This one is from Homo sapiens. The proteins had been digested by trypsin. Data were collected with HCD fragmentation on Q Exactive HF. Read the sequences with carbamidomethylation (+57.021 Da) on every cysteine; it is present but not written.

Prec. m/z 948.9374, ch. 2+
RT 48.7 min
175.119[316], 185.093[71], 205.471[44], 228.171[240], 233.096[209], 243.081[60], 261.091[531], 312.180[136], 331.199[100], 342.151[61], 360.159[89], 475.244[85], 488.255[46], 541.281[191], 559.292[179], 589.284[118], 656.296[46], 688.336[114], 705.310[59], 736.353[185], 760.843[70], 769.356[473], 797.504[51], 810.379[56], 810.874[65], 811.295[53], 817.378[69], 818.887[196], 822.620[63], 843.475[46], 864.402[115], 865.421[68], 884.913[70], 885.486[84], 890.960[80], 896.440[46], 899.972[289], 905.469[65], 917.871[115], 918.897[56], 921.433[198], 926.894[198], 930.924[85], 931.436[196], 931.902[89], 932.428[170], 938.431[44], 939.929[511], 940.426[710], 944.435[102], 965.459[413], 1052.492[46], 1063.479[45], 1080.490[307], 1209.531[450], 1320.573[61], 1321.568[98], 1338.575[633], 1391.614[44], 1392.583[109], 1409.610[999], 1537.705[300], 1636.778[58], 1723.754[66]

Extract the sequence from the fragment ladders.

The precursor m/z of 948.9374 at charge 2+ translates to a neutral mass of 1895.860 Da.

The y series is read from the C-terminus and starts from water plus a proton (19.018):
y1 175.119: +156.101 = R
y2 312.180: +137.061 = H
y3 475.244: +163.064 = Y
y4 589.284: +114.040 = N
y5 736.353: +147.069 = F
y7 965.459: +229.106 = a gap that may be Q + T (this step gives no order)
y8 1080.490: +115.031 = D
y9 1209.531: +129.041 = E
y10 1338.575: +129.044 = E
y11 1409.610: +71.035 = A
y12 1537.705: +128.095 = K
y13 1636.778: +99.073 = V
From: last y ion; to: whole peptide (MH+); difference: 260.09 = a gap that may be E + M (this step gives no order)

We read the b series from the N-terminus, starting from a proton (1.007):
b2 261.091: +260.084 = a gap that may be E + M (this step gives no order)
b3 360.159: +99.068 = V
b4 488.255: +128.096 = K
b5 559.292: +71.037 = A
b6 688.336: +129.044 = E
b7 817.378: +129.042 = E

These steps get as far as <260.084>VKAEED<229.106>FNYHR, leaving the gaps open.

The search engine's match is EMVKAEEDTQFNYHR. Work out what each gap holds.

- EM: calculated 260.083, observed 260.084
- TQ: calculated 229.106, observed 229.106
Its calculated mass is 1895.847 Da, and the precursor gives 1895.860.

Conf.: 0.99
Identified fragments: [(1409.61, "y(11)"), (940.43, "precursor-NH3++"), (1338.58, "y(10)"), (261.09, "b(2)"), (939.93, "precursor-H2O++"), (769.36, "y(12)++"), (1209.53, "y(9)"), (965.46, "y(7)"), (175.12, "y(1)"), (1080.49, "y(8)"), (1537.71, "y(12)"), (228.17, "internal-VK"), (233.10, "a(2)"), (818.89, "y(13)++"), (541.28, "b(5)-H2O"), (736.35, "y(5)"), (559.29, "b(5)"), (312.18, "y(2)"), (589.28, "y(4)"), (688.34, "b(6)"), (1392.58, "y(11)-NH3"), (1321.57, "y(10)-H2O iso1"), (360.16, "b(3)"), (475.24, "y(3)"), (760.84, "y(12)-NH3++"), (817.38, "b(7)"), (810.87, "y(13)-NH3++ iso1"), (342.15, "b(3)-H2O"), (1320.57, "y(10)-H2O"), (243.08, "b(2)-H2O"), (705.31, "y(11)++"), (1636.78, "y(13)"), (810.38, "y(13)-NH3++"), (488.26, "b(4)")]